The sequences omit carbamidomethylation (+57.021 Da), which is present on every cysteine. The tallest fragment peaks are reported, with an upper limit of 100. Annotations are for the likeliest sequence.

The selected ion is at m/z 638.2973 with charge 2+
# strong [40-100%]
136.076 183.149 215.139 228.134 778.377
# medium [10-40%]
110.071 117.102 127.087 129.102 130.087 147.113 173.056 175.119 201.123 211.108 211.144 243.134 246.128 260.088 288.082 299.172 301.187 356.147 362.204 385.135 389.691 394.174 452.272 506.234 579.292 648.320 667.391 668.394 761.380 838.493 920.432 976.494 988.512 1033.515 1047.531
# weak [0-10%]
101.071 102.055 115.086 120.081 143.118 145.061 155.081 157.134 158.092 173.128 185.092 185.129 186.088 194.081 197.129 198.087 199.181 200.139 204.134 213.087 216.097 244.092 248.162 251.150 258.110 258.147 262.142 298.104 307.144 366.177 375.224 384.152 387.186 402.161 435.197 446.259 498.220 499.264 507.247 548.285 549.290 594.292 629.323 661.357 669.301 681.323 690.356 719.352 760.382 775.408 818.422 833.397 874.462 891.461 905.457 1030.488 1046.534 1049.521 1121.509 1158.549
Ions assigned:
147.113 y1 +K
307.144 y2 +C
394.174 y3 +S
594.292 y5 +SL
681.323 y6 +S
778.377 y7 +P
389.691 y7^2
891.461 y8 +L
988.512 y9 +P
173.056 b2 +DG
288.082 b3 +D
385.135 b4 +P
498.220 b5 +L
129.102 y1-H2O
130.087 y1-NH3
145.061 a2
260.088 a3
Sequences that fit: {"DGDPLPSSLSCK": "almost certain"}
Modified residues: only the fixed ones; Formula: C52H86N14O21S; Calculated mass: 1274.5813 Da; Precursor mass error: -1.0 ppm; Explained intensity: 25%; Backbone bonds with an ion: 9 of 11; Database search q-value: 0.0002; Neutral mass: 1274.580 Da; Residues whose order the peaks leave open: D1-G2, S8-L9

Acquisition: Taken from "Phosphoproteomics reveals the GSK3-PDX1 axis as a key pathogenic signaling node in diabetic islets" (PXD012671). Organisms in this study: Homo sapiens and Mus musculus. Sample details: material: pancreatic islets. Digestion: trypsin. Acquisition details: instrument Q Exactive, fragmentation HCD.